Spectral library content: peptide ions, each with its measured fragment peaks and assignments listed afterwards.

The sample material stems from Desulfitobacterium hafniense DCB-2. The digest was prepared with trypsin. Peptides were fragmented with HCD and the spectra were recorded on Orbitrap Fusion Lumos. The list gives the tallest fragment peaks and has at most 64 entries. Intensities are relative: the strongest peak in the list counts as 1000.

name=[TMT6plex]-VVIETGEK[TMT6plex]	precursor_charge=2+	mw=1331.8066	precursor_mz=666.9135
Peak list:
• [230.17,1000] tag ion
• [329.24,578] b1
• [428.31,500] b2
• [1175.69,402]
• [301.24,343] a1
• [1004.59,342] y7
• [1174.69,326]
• [376.28,298] y1
• [905.52,277] y6
• [663.39,259] y4
• [792.43,247] y5
• [670.44,240] b4
• [541.39,194] b3
• [562.34,165] y3
• [1178.70,140]
• [1103.66,108]
• [178.25,101]
• [771.48,92] b5
• [188.16,84]
• [957.55,81] b7
• [230.18,71]
• [136.08,71]
• [400.31,66] a2
• [505.32,66] y2
• [176.16,63]
• [774.42,60] y5-H2O
• [1157.67,54]
• [828.51,48] b6
• [975.56,45]
• [642.44,42] a4
• [110.07,42]
• [513.40,40] a3
• [328.26,39]
• [185.17,38] int VI-CO
• [929.55,34] a7
• [1156.68,34]
• [352.13,33]
• [178.26,30]
• [1160.68,30]
• [505.26,28]
• [186.15,28]
• [213.16,27] int VI
• [173.15,25]
• [657.91,25] precursor-H2O 2+
• [175.16,25]
• [652.42,25] b4-H2O
• [122.07,24]
• [743.49,24] a5
• [176.17,23]
• [716.39,22]
• [404.21,21]
• [847.46,21]
• [748.39,20]
• [602.30,19]
• [619.36,19]
• [846.46,18]
• [229.17,18]
• [1085.64,18]
• [1014.57,18]
• [427.32,18]
• [727.46,17]
• [175.12,17]
• [644.90,17]
• [986.58,17] y7-H2O
$$$$
Probability correct: 99%

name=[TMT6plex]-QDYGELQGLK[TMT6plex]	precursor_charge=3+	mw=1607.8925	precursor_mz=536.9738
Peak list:
• [748.32,1000]
• [847.38,835]
• [822.39,561] b5
• [376.28,560] y1
• [642.36,503]
• [515.34,459]
• [546.38,402] y3
• [230.17,360] tag ion
• [614.41,300]
• [473.26,239] b2
• [693.34,230] b4
• [819.39,222]
• [794.39,192] a5
• [960.47,185]
• [226.12,184]
• [414.29,166]
• [497.33,163]
• [771.40,150]
• [355.16,147]
• [720.32,137]
• [996.51,137]
• [657.42,124] y4-NH3
• [175.12,122]
• [619.27,119]
• [489.36,119] y2
• [459.24,114]
• [636.32,113] b3
• [596.40,112]
• [882.43,108]
• [899.46,105]
• [586.41,101]
• [136.08,100] Y immonium
• [102.06,98] E immonium
• [301.21,95]
• [178.26,89]
• [674.44,89] y4
• [687.42,75]
• [115.09,72]
• [328.72,68]
• [343.26,64]
• [935.47,64] b6
• [475.35,63]
• [386.26,62]
• [914.54,62]
• [358.23,61] b1
• [101.07,60] Q immonium
• [545.31,58]
• [471.32,57]
• [321.68,57]
• [187.07,57]
• [528.26,56]
• [120.08,55]
• [110.07,53]
• [686.41,52]
• [932.47,51]
• [418.25,51]
• [416.26,50]
• [490.32,49]
• [753.39,47]
• [197.13,46]
• [144.08,46]
• [171.09,45]
• [178.25,44]
• [198.12,44]
$$$$
Probability correct: 99%

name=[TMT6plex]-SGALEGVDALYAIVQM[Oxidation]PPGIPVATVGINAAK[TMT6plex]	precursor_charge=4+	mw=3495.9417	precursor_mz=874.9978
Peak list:
• [1029.54,1000] b9
• [1142.63,920] b10
• [802.50,846] y6
• [178.26,836]
• [447.31,786] y2
• [632.39,770] y4
• [337.22,692]
• [958.51,624] b8
• [365.22,618] int PPGI
• [376.28,572] y1
• [744.41,542] b6
• [515.28,517]
• [518.35,492] y3
• [136.08,490] Y immonium
• [422.24,438]
• [818.00,421] y15 2+ M+1
• [571.82,393]
• [687.39,385] b5
• [479.76,382]
• [230.17,373] tag ion
• [1376.73,353] b12
• [1270.78,342] y11 M+1
• [178.25,337]
• [817.50,310] y15 2+
• [268.17,294] int PGI
• [1269.77,291] y11
• [169.13,290] int PV-CO
• [252.14,246] int PPG
• [351.20,240]
• [653.35,236]
• [272.13,228] int GVD
• [558.35,224] b4
• [843.48,223] b7
• [745.48,214] y5
• [197.13,214] int PV
• [1305.69,213] b11
• [1489.81,206] b13
• [1002.62,177] y8
• [276.10,140] int QM[Oxidation]
• [228.13,132] int VQ
• [155.08,131] int PG
• [901.57,124] y7
• [561.34,123] int PPGIPV
• [372.71,119]
• [1073.66,110] y9
• [445.26,110] b3
• [348.19,100] int ALY
• [240.17,99]
• [533.35,97]
• [143.12,92]
• [528.34,84]
• [715.41,83]
• [933.00,82]
• [560.17,81]
• [1588.87,75]
• [876.66,72]
• [289.85,66]
• [191.86,66]
• [464.19,66]
• [276.79,65]
• [227.62,65]
• [317.68,65]
• [297.19,64]
• [466.28,63]
$$$$
Probability correct: 99%

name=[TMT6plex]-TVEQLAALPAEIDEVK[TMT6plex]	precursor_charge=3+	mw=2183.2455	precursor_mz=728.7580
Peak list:
• [687.39,1000] b4
• [942.55,723] b7
• [871.51,556] b6
• [1129.63,443] y8
• [800.47,401] b5
• [719.42,395] y4
• [376.28,362] y1
• [298.14,304] int PAE
• [559.33,273] b3
• [604.39,268] y3
• [475.35,234] y2
• [400.74,215]
• [169.10,181] int PA
• [832.50,181] y5
• [1055.63,181] b8
• [344.20,148]
• [230.17,138] tag ion
• [430.29,124] b2
• [961.54,117] y6
• [141.10,115] int PA-CO
• [436.26,102]
• [1032.58,97] y7
• [659.40,74] a4
• [772.48,67] a5
• [586.38,64] y3-H2O
• [526.25,60] int PAEID
• [411.23,59] int LPAE
• [576.36,58]
• [331.22,56] b1
• [914.55,52] a7
• [383.23,40]
• [280.17,35]
• [686.39,31]
• [669.38,30] b4-H2O
• [843.52,30] a6
• [1027.64,30] a8
• [1111.62,28] y8-H2O
• [270.15,28]
• [245.08,27] int DE
• [201.09,27] int AE
• [655.30,26] int PAEIDE
• [197.13,25]
• [215.14,23]
• [941.55,23]
• [531.34,22] a3
• [565.32,22] y8 2+
• [870.51,20]
• [101.07,19] Q immonium
• [471.78,18]
• [402.29,17] a2
• [358.16,17] int EID
• [258.11,17] int EQ
• [229.12,17] int VE
• [340.15,17] int EID-H2O
• [178.25,16]
• [288.68,16]
• [185.13,16] int LA
• [413.17,16]
• [701.41,14] y4-H2O
• [799.48,14]
• [104.73,13]
• [240.10,13] int EQ-H2O
• [782.46,13] b5-H2O
• [944.54,13]
$$$$
Probability correct: 99%